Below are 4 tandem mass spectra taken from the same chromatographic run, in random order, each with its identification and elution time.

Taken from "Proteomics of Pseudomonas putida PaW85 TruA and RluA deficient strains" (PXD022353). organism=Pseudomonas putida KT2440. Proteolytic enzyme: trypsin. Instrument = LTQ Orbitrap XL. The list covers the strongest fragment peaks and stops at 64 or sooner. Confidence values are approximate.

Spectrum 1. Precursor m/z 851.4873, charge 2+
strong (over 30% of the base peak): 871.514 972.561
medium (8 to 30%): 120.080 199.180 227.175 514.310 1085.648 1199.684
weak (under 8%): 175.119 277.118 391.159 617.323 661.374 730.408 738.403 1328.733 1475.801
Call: ILFENLTPLFPNKR - firm, 99%
Fragment ions: 175.12 = y1 | 514.31 = y4 | 661.37 = y5 | 871.51 = y7 | 972.56 = y8 | 1085.65 = y9 | 1199.68 = y10 | 1328.73 = y11 | 1475.80 = y12 | 738.40 = y12 2+ | 227.18 = b2 | 617.32 = b5 | 730.41 = b6 | 199.18 = a2 | 277.12 = internal FE | 391.16 = internal FEN | 120.08 = immonium F
RT (min): 197.2

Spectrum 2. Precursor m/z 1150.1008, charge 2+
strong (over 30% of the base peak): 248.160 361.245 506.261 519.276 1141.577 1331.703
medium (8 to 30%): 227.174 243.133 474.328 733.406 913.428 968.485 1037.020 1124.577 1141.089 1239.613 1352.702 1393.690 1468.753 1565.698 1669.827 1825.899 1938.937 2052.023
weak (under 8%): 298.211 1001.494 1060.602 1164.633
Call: LLAFNASNHGVDLTNEELLTK - firm, 99%
Fragment ions: 248.16 = y2 | 361.25 = y3 | 474.33 = y4 | 1060.60 = y9 | 1331.70 = y12 | 1468.75 = y13 | 1669.83 = y15 | 1001.49 = y18 2+ | 1037.02 = y19 2+ | 227.17 = b2 | 298.21 = b3 | 968.49 = b9 | 1124.58 = b11 | 1239.61 = b12 | 1352.70 = b13 | 1825.90 = b17 | 913.43 = b17 2+ | 1938.94 = b18 | 2052.02 = b19 | 1141.09 = precursor-H2O 2+ | 1141.58 = precursor-NH3 2+ | 243.13 = internal EL
RT (min): 169.5

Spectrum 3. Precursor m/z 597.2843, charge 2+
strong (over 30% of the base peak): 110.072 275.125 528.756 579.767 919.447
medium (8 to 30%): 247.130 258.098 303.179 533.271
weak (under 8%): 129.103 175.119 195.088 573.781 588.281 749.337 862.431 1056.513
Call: HHGLTDTEQR - firm, 99%
Fragment ions: 175.12 = y1 | 303.18 = y2 | 533.27 = y4 | 749.34 = y6 | 862.43 = y7 | 919.45 = y8 | 1056.51 = y9 | 528.76 = y9 2+ | 275.13 = b2 | 247.13 = a2 | 588.28 = precursor-H2O 2+ | 195.09 = internal HG | 110.07 = immonium H
RT (min): 28.2

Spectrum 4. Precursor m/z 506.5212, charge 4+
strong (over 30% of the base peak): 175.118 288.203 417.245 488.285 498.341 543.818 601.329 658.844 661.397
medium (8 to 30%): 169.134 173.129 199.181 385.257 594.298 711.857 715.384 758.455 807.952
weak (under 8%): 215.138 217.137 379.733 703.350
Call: GNTHLALDDIRESIAELR - firm, 99%
Fragment ions: 175.12 = y1 | 288.20 = y2 | 417.25 = y3 | 488.29 = y4 | 543.82 = y9 2+ | 601.33 = y10 2+ | 658.84 = y11 2+ | 715.38 = y12 2+ | 594.30 = b6 | 711.86 = b13 2+
RT (min): 186.2